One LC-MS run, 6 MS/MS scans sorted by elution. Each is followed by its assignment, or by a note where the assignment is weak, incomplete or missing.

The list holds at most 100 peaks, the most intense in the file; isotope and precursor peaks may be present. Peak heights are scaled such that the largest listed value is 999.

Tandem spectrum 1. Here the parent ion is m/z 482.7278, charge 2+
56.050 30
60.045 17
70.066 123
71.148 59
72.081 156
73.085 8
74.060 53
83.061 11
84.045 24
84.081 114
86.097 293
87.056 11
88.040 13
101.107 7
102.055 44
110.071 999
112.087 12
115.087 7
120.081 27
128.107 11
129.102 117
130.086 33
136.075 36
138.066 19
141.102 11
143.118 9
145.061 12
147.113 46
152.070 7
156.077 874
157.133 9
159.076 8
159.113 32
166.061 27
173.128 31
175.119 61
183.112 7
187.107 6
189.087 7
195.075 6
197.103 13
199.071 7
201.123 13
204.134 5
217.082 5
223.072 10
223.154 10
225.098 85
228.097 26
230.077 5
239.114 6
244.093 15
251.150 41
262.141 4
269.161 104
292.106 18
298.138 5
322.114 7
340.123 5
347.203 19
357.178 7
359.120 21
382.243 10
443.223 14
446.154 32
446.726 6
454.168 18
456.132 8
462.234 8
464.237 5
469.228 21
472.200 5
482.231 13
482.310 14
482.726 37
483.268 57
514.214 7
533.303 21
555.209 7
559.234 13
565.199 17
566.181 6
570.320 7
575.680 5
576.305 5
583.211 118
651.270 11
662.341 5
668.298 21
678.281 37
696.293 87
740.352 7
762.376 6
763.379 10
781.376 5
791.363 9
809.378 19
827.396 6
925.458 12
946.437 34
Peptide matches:
- HSDNELLH (95%)
Error: +0.0 ppm | Explained intensity: 67% | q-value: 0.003 | Species: Escherichia coli
Fragment ions:
m/z 60.05: imm S
m/z 84.05: imm E-H2O
m/z 86.10: imm L/I
m/z 87.06: imm N
m/z 88.04: imm D
m/z 102.06: imm E
m/z 110.07: imm H
m/z 138.07: y1-H2O
m/z 156.08: y1
m/z 197.10: a2
m/z 225.10: b2
m/z 230.08: internal DN
m/z 244.09: internal NE
m/z 251.15: y2-H2O
m/z 269.16: y2
m/z 292.11: b5^2
m/z 322.11: b3-H2O
m/z 340.12: b3
m/z 357.18: internal NEL
m/z 359.12: internal DNE
m/z 382.24: y3
m/z 446.15: internal SDNE
m/z 454.17: b4
m/z 472.20: internal DNEL
m/z 482.73: parent^2
m/z 565.20: b5-H2O
m/z 566.18: b5-NH3
m/z 583.21: b5
m/z 668.30: a6
m/z 678.28: b6-H2O
m/z 696.29: b6
m/z 740.35: y6
m/z 791.36: b7-H2O
m/z 809.38: b7
m/z 827.40: y7

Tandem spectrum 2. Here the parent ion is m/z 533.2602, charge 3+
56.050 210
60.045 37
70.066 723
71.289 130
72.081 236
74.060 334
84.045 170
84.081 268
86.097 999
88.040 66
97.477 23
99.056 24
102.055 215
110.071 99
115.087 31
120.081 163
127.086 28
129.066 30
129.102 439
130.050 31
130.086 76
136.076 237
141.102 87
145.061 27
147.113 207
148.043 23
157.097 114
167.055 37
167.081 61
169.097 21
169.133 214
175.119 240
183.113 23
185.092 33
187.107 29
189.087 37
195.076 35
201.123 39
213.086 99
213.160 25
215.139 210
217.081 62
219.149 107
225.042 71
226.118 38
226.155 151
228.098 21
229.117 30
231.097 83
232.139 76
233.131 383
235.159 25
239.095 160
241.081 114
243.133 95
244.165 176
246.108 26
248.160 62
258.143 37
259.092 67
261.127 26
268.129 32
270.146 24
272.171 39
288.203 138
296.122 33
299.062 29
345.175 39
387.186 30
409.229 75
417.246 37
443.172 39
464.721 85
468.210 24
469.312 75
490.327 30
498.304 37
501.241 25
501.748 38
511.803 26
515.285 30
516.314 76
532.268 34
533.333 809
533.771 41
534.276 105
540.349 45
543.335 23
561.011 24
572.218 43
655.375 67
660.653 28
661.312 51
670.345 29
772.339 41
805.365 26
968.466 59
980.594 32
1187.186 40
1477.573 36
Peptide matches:
- EEPSEEEIDAPKPK (99%)
Error: +4.3 ppm | Explained intensity: 43% | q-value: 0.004 | Species: Homo sapiens
Fragment ions:
m/z 60.05: imm S
m/z 70.07: imm P
m/z 74.06: y1^2
m/z 84.05: imm E-H2O
m/z 84.08: imm K-NH3
m/z 86.10: imm L/I
m/z 88.04: imm D
m/z 102.06: a1
m/z 129.10: y1-H2O
m/z 130.09: y1-NH3
m/z 147.11: y1
m/z 226.16: y2-H2O
m/z 231.10: a2
m/z 235.16: y4^2
m/z 241.08: b2-H2O
m/z 244.17: y2
m/z 259.09: b2
m/z 443.17: b4
m/z 469.31: y4
m/z 540.35: y5
m/z 572.22: b5
m/z 655.38: y6
m/z 670.35: y12^2

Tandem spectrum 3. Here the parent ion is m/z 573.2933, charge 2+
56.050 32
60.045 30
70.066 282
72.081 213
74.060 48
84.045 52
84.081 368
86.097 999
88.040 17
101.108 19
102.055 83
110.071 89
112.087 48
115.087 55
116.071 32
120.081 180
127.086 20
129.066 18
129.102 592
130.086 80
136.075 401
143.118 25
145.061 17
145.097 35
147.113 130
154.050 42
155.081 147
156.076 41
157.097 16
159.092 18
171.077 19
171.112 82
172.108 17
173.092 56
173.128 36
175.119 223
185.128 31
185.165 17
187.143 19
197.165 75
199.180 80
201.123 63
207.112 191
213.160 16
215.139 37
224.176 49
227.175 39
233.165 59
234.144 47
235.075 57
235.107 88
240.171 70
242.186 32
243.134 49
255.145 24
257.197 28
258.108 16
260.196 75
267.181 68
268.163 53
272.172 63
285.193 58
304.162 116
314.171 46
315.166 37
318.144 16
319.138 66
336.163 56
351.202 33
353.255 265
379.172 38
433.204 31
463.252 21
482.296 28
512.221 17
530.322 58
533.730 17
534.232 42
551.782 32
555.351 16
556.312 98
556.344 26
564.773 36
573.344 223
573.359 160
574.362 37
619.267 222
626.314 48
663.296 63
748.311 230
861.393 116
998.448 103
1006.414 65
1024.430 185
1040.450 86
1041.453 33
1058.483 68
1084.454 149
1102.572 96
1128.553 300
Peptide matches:
- [+43.0058]-KLLEGEEER (50%)
Fragment ions:
m/z 84.05: imm E-H2O
m/z 84.08: imm K-NH3
m/z 86.10: imm L/I
m/z 101.11: imm K
m/z 102.06: imm E
m/z 112.09: imm R-NH3
m/z 172.11: b1
m/z 175.12: y1
m/z 257.20: a2
m/z 267.18: b2-H2O
m/z 268.16: b2-NH3
m/z 285.19: b2
m/z 304.16: y2
m/z 433.20: y3
m/z 619.27: y5
m/z 748.31: y6
m/z 861.39: y7

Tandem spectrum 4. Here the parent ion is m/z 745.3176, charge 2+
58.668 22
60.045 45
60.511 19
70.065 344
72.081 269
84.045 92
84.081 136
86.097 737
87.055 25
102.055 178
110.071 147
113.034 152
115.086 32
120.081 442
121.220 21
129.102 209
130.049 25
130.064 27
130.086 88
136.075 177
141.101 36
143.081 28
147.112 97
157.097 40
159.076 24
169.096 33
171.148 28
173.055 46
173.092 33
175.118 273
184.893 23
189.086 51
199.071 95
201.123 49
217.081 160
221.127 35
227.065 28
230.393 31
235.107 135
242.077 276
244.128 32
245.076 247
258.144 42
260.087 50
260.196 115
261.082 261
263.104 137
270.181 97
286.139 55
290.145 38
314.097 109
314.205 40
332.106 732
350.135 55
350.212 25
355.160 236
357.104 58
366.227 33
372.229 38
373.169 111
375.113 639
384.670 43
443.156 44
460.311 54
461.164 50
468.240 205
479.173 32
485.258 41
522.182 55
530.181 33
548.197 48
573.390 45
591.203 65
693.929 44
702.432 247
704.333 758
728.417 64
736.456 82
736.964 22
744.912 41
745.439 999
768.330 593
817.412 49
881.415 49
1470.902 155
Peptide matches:
- [+43.0058]-SEDFSLPAYM[+15.9949]DR (80%)
Fragment ions:
m/z 60.05: imm S
m/z 70.07: imm P
m/z 84.05: imm E-H2O
m/z 86.10: imm L/I
m/z 102.06: imm E
m/z 120.08: imm F
m/z 136.08: imm Y
m/z 175.12: y1
m/z 242.08: b2-H2O
m/z 260.09: b2
m/z 290.15: y2
m/z 350.14: internal DFS
m/z 357.10: b3-H2O
m/z 375.11: b3
m/z 384.67: y6^2
m/z 479.17: internal EDFS
m/z 522.18: b4
m/z 591.20: b5-H2O
m/z 704.33: y6-CH4SO
m/z 768.33: y6
m/z 817.41: y7-CH4SO
m/z 881.42: y7

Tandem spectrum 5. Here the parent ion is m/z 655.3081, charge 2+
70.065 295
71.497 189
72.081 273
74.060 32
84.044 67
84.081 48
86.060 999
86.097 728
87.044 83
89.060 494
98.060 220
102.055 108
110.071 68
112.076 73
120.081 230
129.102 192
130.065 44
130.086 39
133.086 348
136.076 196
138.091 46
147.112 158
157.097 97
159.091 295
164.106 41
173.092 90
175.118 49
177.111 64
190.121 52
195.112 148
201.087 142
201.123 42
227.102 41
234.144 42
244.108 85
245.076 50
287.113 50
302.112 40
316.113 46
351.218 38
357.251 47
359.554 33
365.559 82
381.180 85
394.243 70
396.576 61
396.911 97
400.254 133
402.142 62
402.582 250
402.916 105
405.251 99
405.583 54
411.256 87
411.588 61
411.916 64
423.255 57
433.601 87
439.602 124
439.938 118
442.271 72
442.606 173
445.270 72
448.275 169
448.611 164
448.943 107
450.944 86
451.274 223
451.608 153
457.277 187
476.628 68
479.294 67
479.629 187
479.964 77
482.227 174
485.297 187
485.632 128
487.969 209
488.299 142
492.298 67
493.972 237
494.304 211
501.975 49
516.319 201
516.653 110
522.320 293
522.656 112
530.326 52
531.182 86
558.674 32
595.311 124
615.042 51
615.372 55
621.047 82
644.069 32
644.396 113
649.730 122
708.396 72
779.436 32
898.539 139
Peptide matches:
- [+43.0058]-GWDEALLTM[+15.9949]SK (40%)
Fragment ions:
m/z 74.06: imm T
m/z 84.04: imm E-H2O
m/z 84.08: imm K-NH3
m/z 86.10: imm L/I
m/z 102.06: imm E
m/z 129.10: y1-H2O
m/z 130.09: y1-NH3
m/z 147.11: y1
m/z 159.09: imm W
m/z 234.14: y2
m/z 287.11: b2
m/z 381.18: y3
m/z 402.14: b3
m/z 482.23: y4
m/z 531.18: b4
m/z 595.31: y5
m/z 644.40: y6-CH4SO
m/z 708.40: y6
m/z 779.44: y7

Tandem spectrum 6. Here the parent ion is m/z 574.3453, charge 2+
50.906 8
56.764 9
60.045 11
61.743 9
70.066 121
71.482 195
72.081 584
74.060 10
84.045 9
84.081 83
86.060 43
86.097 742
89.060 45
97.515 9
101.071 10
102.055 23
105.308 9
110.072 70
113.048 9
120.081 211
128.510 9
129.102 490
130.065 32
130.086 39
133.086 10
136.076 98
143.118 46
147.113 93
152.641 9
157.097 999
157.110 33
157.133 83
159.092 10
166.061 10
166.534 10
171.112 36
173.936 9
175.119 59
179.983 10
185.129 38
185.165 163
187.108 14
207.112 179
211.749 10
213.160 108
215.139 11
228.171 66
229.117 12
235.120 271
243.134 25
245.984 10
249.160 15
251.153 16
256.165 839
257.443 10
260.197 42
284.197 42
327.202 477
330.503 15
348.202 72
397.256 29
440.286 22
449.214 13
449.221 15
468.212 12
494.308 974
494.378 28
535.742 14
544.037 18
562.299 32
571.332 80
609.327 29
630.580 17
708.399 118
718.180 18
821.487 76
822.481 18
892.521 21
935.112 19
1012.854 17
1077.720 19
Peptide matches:
- [+43.0058]-LVAIVDPHIK (90%)
Error: -0.0 ppm | Explained intensity: 81% | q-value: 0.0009 | Species: Homo sapiens
Fragment ions:
m/z 70.07: imm P
m/z 72.08: imm V
m/z 84.08: imm K-NH3
m/z 86.10: imm L/I
m/z 110.07: imm H
m/z 129.10: a1
m/z 130.09: y1-NH3
m/z 143.12: internal VA-CO
m/z 147.11: y1
m/z 157.10: b1
m/z 157.13: internal AI-CO
m/z 171.11: internal VA
m/z 185.13: internal AI
m/z 185.17: internal IV-CO
m/z 213.16: internal IV
m/z 228.17: a2
m/z 235.12: internal PH
m/z 256.17: b2
m/z 260.20: y2
m/z 284.20: internal VAI
m/z 327.20: b3
m/z 348.20: internal PHI
m/z 397.26: y3
m/z 440.29: b4
m/z 449.21: internal VDPH
m/z 494.31: y4
m/z 708.40: y6
m/z 821.49: y7
m/z 892.52: y8

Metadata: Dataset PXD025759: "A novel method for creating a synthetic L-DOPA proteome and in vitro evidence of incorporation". The sample was prepared from Homo sapiens. The sample: strain: SH-SY5Y; material: cell lysate tryptic digest (pooled, untreated cells); treatment: tyrosinase conversion; dose: tyrosinase:peptide 2:1. The peptides result from digestion with trypsin. The instrument was Q Exactive.